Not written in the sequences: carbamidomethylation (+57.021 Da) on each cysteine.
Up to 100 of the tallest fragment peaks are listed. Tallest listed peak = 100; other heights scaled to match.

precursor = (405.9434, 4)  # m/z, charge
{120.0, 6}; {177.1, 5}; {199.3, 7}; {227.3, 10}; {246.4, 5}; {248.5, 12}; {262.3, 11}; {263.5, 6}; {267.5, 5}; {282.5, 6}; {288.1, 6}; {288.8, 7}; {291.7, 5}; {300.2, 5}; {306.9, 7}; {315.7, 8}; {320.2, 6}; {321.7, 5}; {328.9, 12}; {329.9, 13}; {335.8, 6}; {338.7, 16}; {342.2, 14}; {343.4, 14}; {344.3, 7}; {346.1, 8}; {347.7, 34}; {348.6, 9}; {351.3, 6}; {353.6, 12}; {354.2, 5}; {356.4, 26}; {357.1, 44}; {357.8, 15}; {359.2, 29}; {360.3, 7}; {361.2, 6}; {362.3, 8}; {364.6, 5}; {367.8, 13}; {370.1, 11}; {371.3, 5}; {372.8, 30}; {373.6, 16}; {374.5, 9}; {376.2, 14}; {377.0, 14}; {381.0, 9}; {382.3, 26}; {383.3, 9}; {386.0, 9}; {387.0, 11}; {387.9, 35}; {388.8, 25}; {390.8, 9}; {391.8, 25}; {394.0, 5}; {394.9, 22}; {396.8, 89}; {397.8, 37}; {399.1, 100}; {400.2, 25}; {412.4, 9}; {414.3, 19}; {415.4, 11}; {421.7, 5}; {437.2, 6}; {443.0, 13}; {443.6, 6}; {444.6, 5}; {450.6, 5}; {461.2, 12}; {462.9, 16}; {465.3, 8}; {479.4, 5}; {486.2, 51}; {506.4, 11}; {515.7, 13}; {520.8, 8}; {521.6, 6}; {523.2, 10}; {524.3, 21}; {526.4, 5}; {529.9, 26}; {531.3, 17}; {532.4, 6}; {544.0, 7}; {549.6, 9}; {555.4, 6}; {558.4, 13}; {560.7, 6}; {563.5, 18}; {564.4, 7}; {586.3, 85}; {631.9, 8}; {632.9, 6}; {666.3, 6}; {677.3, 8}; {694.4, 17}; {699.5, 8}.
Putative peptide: (fo)-HEERPDEHGFIAR
Reliability: 0.80
Alternatives: other - 0.20
Labelled peaks: 120.0 (Imm-F); 359.2 (y3); 360.3 (y3 isotope); 372.8 (b9^3+); 387.9 (b6-18^2+); 396.8 (b6^2+); 461.2 (b7^2+); 486.2 (y12^3+); 506.4 (y4); 529.9 (b8^2+); 558.4 (b9^2+); 563.5 (y5); 564.4 (y5 isotope); 631.9 (b10^2+); 677.3 (b5)

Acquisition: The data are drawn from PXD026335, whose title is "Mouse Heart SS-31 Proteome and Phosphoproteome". Organism of origin: Mus musculus. Sample conditions: material: heart; extract: phosphopeptide enrichment (Fe-IMAC); method: LTQ Orbitrap Velos, CID ion trap MS/MS. Protease: trypsin. Ions fragmented via CID. Fragment m/z values are accurate only to about 0.5.